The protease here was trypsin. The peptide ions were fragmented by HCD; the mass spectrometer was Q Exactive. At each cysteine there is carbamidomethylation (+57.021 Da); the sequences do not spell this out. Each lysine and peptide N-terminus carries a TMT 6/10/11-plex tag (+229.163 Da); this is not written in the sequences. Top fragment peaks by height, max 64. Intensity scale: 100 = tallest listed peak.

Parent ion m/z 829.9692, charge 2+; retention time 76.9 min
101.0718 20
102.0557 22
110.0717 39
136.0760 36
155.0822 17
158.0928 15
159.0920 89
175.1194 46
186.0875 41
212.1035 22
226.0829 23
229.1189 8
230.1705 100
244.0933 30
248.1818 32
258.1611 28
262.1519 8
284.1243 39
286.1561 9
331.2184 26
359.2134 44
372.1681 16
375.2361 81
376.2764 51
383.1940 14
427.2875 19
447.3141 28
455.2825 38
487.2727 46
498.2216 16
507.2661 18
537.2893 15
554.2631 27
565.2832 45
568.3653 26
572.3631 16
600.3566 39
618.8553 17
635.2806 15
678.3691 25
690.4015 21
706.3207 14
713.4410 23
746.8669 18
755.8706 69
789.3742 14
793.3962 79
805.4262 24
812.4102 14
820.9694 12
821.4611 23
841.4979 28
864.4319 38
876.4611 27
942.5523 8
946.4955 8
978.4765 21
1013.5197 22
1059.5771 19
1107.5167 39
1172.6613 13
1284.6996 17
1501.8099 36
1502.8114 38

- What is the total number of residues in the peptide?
  Length: 12 residues.

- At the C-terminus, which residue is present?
  Arginine, R.

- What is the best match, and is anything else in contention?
  1) EQILQTLNDLSR, probability 0.99

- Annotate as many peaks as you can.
  Imm-Q (101.0718), Imm-E (102.0557), y(1)-NH3 (158.0928), y(1) (175.1194), cleaved tag (230.1705), y(2) (262.1519), a(1) (331.2184), b(1) (359.2134), y(3) (375.2361), b(2) (487.2727), a(3) (572.3631), b(3) (600.3566), b(4) (713.4410), prec-H2O++ (820.9694), prec-NH3++ (821.4611), b(5) (841.4979), b(6) (942.5523), y(8) (946.4955), y(9) (1059.5771), y(10) (1172.6613), b(9) (1284.6996)

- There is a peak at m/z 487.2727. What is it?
  The peak at m/z 487.2727 is assigned to b(2), which represents the first 2 residues (EQ), charge 1+.

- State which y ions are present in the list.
  y1, y2, y3, y8, y9 and y10.

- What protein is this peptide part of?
  Exocyst complex component Sec8 (EXOC4, A0A669F3T3), residues 752 to 763.

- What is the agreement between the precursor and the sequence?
  Compared with the calculated m/z (829.9674), the error amounts to +2.2 ppm.